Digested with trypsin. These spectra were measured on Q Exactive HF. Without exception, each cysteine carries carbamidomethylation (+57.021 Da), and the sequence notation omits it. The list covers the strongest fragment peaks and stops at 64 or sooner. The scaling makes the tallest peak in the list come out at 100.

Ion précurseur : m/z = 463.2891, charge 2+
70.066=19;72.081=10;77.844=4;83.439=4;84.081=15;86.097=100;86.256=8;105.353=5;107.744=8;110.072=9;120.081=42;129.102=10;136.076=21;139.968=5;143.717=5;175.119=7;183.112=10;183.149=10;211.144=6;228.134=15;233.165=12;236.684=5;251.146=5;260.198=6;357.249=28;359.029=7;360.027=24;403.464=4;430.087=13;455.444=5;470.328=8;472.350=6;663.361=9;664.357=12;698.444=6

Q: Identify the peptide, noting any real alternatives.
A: LNLDIPLK, probability 98%

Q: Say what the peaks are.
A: 70.066 (imm. P); 84.081 (imm. K-NH3); 86.097 (imm. L/I); 129.102 (y1-H2O); 228.134 (b2); 260.198 (y2); 357.249 (y3); 470.328 (y4); 698.444 (y6)

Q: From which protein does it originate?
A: Enoyl reductase (ER) domain-containing protein (ASPBRDRAFT_60884, A0A1L9UZX6), residues 217 to 224.